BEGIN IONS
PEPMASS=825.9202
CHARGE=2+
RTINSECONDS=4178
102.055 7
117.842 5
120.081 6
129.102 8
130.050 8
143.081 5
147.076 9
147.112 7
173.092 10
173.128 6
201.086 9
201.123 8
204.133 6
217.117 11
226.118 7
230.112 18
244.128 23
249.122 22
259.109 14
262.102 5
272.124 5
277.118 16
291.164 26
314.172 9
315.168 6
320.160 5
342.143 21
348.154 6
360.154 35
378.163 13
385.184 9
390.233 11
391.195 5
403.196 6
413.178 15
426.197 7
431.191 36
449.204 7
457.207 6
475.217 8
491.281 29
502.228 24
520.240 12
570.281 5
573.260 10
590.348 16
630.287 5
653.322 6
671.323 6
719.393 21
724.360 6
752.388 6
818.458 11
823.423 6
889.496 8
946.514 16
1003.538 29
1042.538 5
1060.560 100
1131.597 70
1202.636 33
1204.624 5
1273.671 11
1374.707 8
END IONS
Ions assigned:
- 147.112: y1
- 204.133: y2
- 291.164: y3
- 390.233: y4
- 491.281: y5
- 590.348: y6
- 719.393: y7
- 818.458: y8
- 889.496: y9
- 946.514: y10
- 1003.538: y11
- 1060.560: y12
- 1131.597: y13
- 1202.636: y14
- 1273.671: y15
- 1374.707: y16
- 277.118: b2
- 378.163: b3
- 449.204: b4
- 520.240: b5
- 129.102: y1-18
- 752.388: y17-18^2
- 259.109: b2-18
- 360.154: b3-18
- 431.191: b4-18
- 502.228: b5-18
- 573.260: b6-18
- 630.287: b7-18
- 102.055: a1
- 249.122: a2
- 143.081: internal AA
- 173.092: internal TA
- 173.128: internal VT-28
- 201.123: internal VT
- 226.118: internal TAA-18
- 244.128: internal TAA
- 320.160: internal FTA
- 391.195: internal FTAA
- 120.081: imm F
Candidates, best first: {"EFTAAAGGGAVEVTVSGK": "confident"}
Elemental formula: C71H115N19O26
Explained intensity: 78%
Backbone bonds with an ion: 16 of 17
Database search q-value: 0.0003
Source protein: Nucleoid-associated protein GXM18_18080 (GXM18_18080, A0ABX6JAV8)
Residues whose order the peaks leave open: E1-F2

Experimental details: The sample was sourced from Blautia producta ATCC 27340 = DSM 2950. Cells were lysed by freeze-thaw in guanidine buffer. Large proteins were depleted by ACN precipitation with NaCl/TFA (acidic) or TEAB (basic). Samples were trypsin-digested for bottom-up C18 nanoLC-MS/MS (Q Exactive Plus, DDA HCD) or run intact by top-down C4 LC-FAIMS-MS/MS (Orbitrap Fusion Lumos). Experimental condition: strain: DSM 2950; genome: CP039126; material: cells; time: exponential phase; medium: YCFA; extract: low-molecular-weight fraction, basic depletion (ACN/TEAB). The protease here was trypsin. The method of fragmentation was HCD.